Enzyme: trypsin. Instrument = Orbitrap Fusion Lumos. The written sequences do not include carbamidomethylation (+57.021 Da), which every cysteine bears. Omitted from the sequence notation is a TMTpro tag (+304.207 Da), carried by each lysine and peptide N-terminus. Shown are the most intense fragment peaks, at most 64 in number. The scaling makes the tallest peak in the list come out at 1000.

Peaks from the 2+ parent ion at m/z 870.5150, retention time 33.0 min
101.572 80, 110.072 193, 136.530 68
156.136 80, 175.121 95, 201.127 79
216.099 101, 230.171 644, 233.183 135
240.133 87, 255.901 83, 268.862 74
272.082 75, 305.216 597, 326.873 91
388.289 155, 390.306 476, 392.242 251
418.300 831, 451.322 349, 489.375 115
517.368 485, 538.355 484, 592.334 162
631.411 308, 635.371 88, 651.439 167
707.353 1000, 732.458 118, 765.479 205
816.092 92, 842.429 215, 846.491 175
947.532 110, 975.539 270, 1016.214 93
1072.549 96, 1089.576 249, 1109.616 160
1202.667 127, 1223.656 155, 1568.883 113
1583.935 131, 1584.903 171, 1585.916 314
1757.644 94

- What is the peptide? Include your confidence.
  LVNTNENLSK
Probability: 99%

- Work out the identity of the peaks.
  y1	451.32
y2	538.36
y3	651.44
y4	765.48
y7	1109.62
y8	1223.66
b1	418.30
b2	517.37
b3	631.41
b4	732.46
b5	846.49
b6	975.54
b7	1089.58
b8	1202.67
b7-NH3	1072.55
a1	390.31
a2	489.38
int NT	216.10
intact tag	305.22